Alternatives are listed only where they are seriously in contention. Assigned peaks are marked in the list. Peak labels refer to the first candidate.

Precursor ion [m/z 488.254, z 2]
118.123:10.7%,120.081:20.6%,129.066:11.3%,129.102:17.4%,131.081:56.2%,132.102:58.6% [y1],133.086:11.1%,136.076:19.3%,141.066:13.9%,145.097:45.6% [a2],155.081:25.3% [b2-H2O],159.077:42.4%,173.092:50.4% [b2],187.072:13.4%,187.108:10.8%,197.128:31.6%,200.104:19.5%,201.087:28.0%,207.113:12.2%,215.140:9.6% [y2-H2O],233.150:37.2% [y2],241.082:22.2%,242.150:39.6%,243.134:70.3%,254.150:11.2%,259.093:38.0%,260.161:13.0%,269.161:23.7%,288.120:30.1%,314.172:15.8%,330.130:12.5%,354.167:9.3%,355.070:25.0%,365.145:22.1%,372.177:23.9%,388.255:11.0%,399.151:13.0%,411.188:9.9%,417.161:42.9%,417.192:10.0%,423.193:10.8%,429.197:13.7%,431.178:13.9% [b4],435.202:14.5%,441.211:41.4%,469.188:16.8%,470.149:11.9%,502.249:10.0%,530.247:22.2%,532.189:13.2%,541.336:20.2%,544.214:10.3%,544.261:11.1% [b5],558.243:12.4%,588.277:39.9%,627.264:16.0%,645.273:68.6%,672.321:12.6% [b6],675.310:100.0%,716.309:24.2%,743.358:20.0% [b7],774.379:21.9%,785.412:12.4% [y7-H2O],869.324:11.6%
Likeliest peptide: TAEELQATL
Confidence: near certain, 99%
Lower-ranked matches: none
Molecular formula: C41H70N10O17
Calculated mass: 974.4920 Da
Share of listed intensity explained: 19%
Bond coverage: 6 of 8
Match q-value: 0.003
Source protein: Cytospin-B (SPECC1, Q5M775)
Protein positions: 387-395
Species: Homo sapiens
Neutral mass: 974.493 Da

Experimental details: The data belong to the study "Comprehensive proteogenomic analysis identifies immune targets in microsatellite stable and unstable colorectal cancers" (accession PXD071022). The sample material stems from Homo sapiens. Sample conditions: material: primary tumor tissue (rectum); clinical group: rectum adenocarcinoma; extract: HLA class I peptides (W6/32 immunoprecipitation). No protease digestion was performed before the peptides were measured. Instrument: Orbitrap Ascend.